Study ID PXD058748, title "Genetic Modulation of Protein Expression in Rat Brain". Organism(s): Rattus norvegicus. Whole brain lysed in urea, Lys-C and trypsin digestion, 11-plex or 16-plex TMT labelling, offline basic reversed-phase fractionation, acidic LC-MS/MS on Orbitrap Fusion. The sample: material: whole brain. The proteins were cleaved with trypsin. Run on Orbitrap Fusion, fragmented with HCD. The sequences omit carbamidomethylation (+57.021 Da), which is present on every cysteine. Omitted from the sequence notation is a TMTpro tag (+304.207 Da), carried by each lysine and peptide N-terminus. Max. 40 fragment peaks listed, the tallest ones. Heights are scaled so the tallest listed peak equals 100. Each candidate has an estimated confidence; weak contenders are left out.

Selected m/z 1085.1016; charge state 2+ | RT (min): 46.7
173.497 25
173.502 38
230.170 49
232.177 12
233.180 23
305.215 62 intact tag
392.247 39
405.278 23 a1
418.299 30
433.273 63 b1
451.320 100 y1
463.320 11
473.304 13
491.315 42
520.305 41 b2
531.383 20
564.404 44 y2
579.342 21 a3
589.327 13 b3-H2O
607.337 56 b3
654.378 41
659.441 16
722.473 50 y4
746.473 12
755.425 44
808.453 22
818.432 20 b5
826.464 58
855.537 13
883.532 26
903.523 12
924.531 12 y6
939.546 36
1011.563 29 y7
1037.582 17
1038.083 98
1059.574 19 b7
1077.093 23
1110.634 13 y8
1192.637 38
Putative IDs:
1) QSSPNLQVSSDGTLK: 99%
Modifications: only the fixed ones; Chemical formula: C80[13C]14H159N21[15N]4O32; Theoretical neutral mass: 2168.1934 Da; Precursor error: -2.2 ppm; Bond coverage: 10 of 14; Residues whose order the peaks leave open: P4-N5, L6-Q7, S10-D11, G12-T13